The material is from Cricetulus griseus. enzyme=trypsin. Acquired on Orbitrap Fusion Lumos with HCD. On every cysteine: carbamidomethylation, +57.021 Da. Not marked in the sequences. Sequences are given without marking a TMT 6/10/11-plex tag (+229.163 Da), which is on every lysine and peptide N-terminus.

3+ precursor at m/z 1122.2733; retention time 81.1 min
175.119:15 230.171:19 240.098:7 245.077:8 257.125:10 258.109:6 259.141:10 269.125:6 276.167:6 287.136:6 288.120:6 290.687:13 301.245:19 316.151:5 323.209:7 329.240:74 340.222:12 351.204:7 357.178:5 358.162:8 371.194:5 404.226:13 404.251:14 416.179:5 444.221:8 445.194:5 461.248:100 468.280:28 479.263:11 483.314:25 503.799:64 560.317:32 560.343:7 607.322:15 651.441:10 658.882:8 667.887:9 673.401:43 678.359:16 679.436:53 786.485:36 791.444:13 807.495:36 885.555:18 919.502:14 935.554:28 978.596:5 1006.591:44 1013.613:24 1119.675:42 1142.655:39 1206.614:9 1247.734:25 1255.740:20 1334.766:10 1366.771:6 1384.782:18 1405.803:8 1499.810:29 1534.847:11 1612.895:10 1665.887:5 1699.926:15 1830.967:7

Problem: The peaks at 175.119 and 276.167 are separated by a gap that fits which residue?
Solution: Here the gap is 101.048, a match for threonine (T) with its residue mass of 101.048.

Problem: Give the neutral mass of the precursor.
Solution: By the relation M = (m/z − 1.00728) × 3, M is 3363.798 Da.

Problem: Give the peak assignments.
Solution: 175.119 -> y1, 276.167 -> y2, 404.226 -> y4, 461.248 -> y5, 560.317 -> y6, 673.401 -> y7, 786.485 -> y8, 885.555 -> y9, 1013.613 -> y10, 1142.655 -> y11, 1255.740 -> y12, 1384.782 -> y13, 1499.810 -> y14, 1612.895 -> y15, 1699.926 -> y16, 1830.967 -> y17, 329.240 -> b1, 483.314 -> b3, 679.436 -> b5, 807.495 -> b6, 935.554 -> b7, 1006.591 -> b8, 1119.675 -> b9, 1247.734 -> b10, 1334.766 -> b11, 1405.803 -> b12, 1534.847 -> b13, 1665.887 -> b14, 259.141 -> y2-NH3, 444.221 -> y5-NH3, 1366.771 -> y13-H2O, 301.245 -> a1, 651.441 -> a5, 978.596 -> a8, 240.098 -> int(EQ-H2O), 245.077 -> int(DE), 257.125 -> int(QQ), 258.109 -> int(EQ), 269.125 -> int(QSA-H2O), 287.136 -> int(QSA), 288.120 -> int(SAE), 316.151 -> int(SLD), 351.204 -> int(PGPV), 357.178 -> int(EQV), 358.162 -> int(LDE), 371.194 -> int(IEQ), 416.179 -> int(QSAE), 445.194 -> int(SLDE), 479.263 -> int(PGPVQ), 607.322 -> int(PGPVQQ), 230.171 -> whole tag

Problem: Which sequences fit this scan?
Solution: VPGPVQQALQSAEMSLDEIEQVILVGGATR
Confidence: confident